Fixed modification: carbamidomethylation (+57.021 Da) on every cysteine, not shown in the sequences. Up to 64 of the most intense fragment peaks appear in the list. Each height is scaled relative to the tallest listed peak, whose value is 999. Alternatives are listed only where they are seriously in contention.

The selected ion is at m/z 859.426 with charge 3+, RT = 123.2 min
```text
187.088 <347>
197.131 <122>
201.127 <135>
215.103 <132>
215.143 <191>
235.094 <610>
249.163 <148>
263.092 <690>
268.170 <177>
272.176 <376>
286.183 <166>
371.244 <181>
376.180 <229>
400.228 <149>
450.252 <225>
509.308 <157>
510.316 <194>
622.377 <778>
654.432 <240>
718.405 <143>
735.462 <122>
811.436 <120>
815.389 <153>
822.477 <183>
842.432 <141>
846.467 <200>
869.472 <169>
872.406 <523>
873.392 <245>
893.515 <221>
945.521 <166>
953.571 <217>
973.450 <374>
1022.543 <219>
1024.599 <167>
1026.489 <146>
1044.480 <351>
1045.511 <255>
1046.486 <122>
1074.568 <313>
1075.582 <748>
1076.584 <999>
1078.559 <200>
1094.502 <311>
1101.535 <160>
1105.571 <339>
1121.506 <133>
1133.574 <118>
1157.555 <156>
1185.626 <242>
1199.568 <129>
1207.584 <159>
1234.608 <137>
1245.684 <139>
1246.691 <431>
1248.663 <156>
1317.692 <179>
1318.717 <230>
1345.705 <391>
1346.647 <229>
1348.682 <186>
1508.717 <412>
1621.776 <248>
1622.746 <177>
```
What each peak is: 622.377 (y5); 735.462 (y6 +L); 822.477 (y7 +S); 893.515 (y8 +A); 1022.543 (y9 +E); 1185.626 (y10 +Y); 1508.717 (y12 +YC); 1621.776 (y13 +L); 1157.555 (y19^2); 263.092 (b2 +MM); 235.094 (a2)
Shortlist:
1) MMLYDTSILYCYEASLPHQIK (0.90)
PTMs: only the fixed ones
Chemical formula: C116H178N26O34S3
Calculated monoisotopic mass: 2575.2161 Da
Matched intensity: 24%
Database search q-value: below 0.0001
Order taken from the database: L3-I8, Y10-C11, P17-K21

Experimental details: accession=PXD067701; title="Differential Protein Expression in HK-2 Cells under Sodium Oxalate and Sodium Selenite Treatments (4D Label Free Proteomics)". Species: Homo sapiens. Protease for the digest: trypsin. Tandem mass spectra were obtained on Q Exactive by means of HCD fragmentation.